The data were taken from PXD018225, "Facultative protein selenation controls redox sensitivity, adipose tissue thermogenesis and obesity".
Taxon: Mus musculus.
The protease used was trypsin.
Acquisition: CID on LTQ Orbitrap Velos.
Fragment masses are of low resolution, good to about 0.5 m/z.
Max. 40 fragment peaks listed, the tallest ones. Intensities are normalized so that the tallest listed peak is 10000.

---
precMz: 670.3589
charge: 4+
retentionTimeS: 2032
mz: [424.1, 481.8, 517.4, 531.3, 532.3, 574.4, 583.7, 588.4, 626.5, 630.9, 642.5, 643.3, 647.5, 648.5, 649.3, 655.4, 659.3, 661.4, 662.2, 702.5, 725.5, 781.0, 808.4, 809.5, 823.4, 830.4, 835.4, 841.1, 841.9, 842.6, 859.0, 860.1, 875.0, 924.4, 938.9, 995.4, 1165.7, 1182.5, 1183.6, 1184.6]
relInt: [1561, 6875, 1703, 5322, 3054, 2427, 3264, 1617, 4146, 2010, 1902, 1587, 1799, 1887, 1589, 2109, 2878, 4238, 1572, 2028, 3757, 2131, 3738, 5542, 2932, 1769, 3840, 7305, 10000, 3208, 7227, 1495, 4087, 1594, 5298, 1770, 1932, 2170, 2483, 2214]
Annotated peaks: b3(2+) (424.1), b4(2+) (481.8), y7(2+) (517.4), b7(2+) (588.4), b8(2+) (702.5), y11(2+) (781.0), b10(2+) (823.4), y12(2+) or b3-NH3 (830.4), y13(2+) (859.0)
Candidate: (+229.16)-K(+229.16)MEDGVGC(+125.05)LETAEEAK(+229.16)R [0.99]
Mods: a TMT 6/10/11-plex tag on the N-terminus, a TMT 6/10/11-plex tag on K1, N-ethylmaleimide on C8 and a TMT 6/10/11-plex tag on K16; Formula: C105[13C]12H195N26[15N]3O37S2; Precursor mass error: +1.5 ppm; Explained intensity: 22%; Bonds covered: 6 of 16; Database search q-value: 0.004; Protein's organism: Mus musculus